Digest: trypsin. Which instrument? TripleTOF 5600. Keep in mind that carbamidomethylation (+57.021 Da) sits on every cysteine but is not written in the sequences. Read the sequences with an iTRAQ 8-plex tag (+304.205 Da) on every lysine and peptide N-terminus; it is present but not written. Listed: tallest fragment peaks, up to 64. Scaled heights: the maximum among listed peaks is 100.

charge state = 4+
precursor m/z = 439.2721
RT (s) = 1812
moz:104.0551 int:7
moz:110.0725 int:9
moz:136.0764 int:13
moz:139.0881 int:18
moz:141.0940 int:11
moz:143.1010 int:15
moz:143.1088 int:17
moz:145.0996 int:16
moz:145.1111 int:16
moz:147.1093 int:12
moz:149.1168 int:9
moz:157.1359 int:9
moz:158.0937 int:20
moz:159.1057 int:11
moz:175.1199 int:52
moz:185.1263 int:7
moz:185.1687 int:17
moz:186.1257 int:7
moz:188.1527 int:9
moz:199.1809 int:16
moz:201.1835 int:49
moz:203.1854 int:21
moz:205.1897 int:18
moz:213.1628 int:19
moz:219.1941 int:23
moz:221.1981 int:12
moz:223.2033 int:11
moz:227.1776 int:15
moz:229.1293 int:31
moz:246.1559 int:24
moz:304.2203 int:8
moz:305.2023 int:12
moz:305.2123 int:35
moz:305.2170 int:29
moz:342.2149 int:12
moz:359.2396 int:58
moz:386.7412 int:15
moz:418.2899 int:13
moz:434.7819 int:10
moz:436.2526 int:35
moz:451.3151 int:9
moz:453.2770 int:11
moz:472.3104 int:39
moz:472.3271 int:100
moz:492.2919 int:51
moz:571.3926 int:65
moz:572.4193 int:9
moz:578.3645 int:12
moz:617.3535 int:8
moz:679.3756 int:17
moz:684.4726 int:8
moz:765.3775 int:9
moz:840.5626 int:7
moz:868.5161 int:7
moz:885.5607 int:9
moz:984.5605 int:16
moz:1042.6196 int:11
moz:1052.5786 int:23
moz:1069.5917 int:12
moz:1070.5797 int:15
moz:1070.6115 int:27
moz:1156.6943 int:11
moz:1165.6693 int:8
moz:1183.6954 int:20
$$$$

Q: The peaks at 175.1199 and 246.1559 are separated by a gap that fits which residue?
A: A residue mass of 71.0371, that of alanine (A), matches the observed gap of 71.0360.

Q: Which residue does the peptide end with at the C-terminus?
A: The residue is arginine (R).

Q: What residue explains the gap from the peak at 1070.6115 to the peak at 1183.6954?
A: Gap of 113.0839 observed, consistent with residue mass 113.0841 for leucine or isoleucine (L/I).

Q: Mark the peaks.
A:
- 175.1199: y1 +R
- 246.1559: y2 +A
- 359.2396: y3 +L
- 472.3271: y4 +L
- 571.3926: y5 +V
- 684.4726: y6 +L
- 436.2526: b1 +M
- 434.7819: b2++ +K
- 492.2919: b3++ +D
- 1070.6115: b4 +S
- 1183.6954: b5 +L
- 158.0937: y1-NH3
- 229.1293: y2-NH3
- 342.2149: y3-NH3
- 868.5161: y8-H2O
- 840.5626: a2
- 1042.6196: a4
- 185.1263: int(LA)
- 305.2123: tag ion

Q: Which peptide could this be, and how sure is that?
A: {"MKDSLVLLAR": 0.99}

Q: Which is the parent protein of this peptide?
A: Probable cytosolic iron-sulfur protein assembly protein CIAO1 (CIAO1, A0ABI7YKM7), residues 1 to 10.

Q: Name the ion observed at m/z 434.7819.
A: The signal at m/z 434.7819 is annotated b2++: the first 2 residues (MK), charge 2+.